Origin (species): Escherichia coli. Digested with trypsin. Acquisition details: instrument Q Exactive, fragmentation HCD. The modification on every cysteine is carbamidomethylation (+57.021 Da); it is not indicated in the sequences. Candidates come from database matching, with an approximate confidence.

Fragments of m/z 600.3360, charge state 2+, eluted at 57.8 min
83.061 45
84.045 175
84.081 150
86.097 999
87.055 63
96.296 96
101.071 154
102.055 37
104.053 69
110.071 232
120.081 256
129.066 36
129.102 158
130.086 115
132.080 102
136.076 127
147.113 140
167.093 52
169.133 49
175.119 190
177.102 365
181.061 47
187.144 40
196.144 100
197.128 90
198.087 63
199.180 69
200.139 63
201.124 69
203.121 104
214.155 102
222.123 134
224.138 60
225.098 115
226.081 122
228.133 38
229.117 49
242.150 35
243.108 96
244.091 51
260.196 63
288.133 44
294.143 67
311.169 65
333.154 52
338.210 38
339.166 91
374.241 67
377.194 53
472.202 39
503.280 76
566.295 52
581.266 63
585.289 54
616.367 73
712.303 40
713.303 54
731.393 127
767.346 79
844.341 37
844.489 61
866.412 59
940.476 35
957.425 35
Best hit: QNLLDIENLK
Match confidence: 99%
Monoisotopic mass: 1198.6558 Da
Mass error: +1.4 ppm
Intensity explained: 46%
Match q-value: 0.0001
Stretches of unproven order: Q1-N2
Fragment annotation:
83.061 45 none
84.045 175 imm. E-H2O
84.081 150 imm. K-NH3
86.097 999 imm. L/I
87.055 63 imm. N
96.296 96 none
101.071 154 a1
102.055 37 imm. E
104.053 69 none
110.071 232 none
120.081 256 none
129.066 36 none
129.102 158 y1-H2O
130.086 115 y1-NH3
132.080 102 none
136.076 127 none
147.113 140 y1
167.093 52 none
169.133 49 none
175.119 190 none
177.102 365 none
181.061 47 none
187.144 40 none
196.144 100 none
197.128 90 none
198.087 63 none
199.180 69 none
200.139 63 none
201.124 69 none
203.121 104 none
214.155 102 none
222.123 134 none
224.138 60 none
225.098 115 b2-H2O
226.081 122 b2-NH3
228.133 38 none
229.117 49 none
242.150 35 none
243.108 96 b2
244.091 51 none
260.196 63 y2
288.133 44 none
294.143 67 none
311.169 65 none
333.154 52 none
338.210 38 none
339.166 91 b3-NH3
374.241 67 y3
377.194 53 none
472.202 39 int DIEN
503.280 76 y4
566.295 52 b5-H2O
581.266 63 none
585.289 54 none
616.367 73 y5
712.303 40 none
713.303 54 none
731.393 127 y6
767.346 79 none
844.341 37 none
844.489 61 y7
866.412 59 none
940.476 35 b8
957.425 35 none